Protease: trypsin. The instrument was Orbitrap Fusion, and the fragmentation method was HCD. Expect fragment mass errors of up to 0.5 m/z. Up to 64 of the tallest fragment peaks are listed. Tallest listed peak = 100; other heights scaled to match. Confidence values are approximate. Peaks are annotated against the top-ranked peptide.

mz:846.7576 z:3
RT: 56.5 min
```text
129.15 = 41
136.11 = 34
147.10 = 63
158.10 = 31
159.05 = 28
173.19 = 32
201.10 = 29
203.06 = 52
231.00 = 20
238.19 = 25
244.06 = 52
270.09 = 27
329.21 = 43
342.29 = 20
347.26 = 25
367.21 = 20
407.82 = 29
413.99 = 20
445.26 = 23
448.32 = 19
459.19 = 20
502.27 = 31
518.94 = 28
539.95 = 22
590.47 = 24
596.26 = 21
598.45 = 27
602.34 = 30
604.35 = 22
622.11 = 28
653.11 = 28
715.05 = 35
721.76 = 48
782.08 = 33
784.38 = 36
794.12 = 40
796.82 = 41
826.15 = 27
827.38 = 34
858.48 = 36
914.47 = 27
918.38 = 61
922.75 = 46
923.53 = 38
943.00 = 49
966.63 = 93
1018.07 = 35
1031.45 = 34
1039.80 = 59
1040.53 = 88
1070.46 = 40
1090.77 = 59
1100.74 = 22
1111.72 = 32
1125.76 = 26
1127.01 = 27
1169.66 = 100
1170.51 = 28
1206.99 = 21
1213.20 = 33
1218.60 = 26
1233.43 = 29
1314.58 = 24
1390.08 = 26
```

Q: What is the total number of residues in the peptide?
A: A total of 25 residues.

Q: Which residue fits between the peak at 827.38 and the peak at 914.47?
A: Observed 87.09, residue mass 87.03, matched to serine (S).

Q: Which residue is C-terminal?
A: The residue is lysine (K).

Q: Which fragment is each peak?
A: y1 = 147.10, y3 = 347.26, y6 = 602.34, y8 = 827.38, y9 = 914.47, y11 = 1070.46, y16^2+ = 794.12, y17^2+ = 858.48, y18^2+ = 922.75, y19^2+ = 966.63, y21^2+ = 1090.77, y22^2+ = 1125.76, y23^2+ = 1169.66, y24^2+ = 1213.20, b2 = 201.10, b3-18 = 270.09, b12-18^2+ = 604.35, a2 = 173.19, b21^2+ or y20^2+ = 1039.80

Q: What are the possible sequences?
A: LSSATFSEETDGDKGVSPQAALSLK (0.99)

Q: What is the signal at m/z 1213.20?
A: The peak at m/z 1213.20 comes from y24^2+, that is, the last 24 residues (SSATFSEETDGDKGVSPQAALSLK), charge 2+.

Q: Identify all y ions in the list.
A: y1, y3, y6, y8, y9, y11, y16, y17, y18, y19, y21, y22, y23 and y24.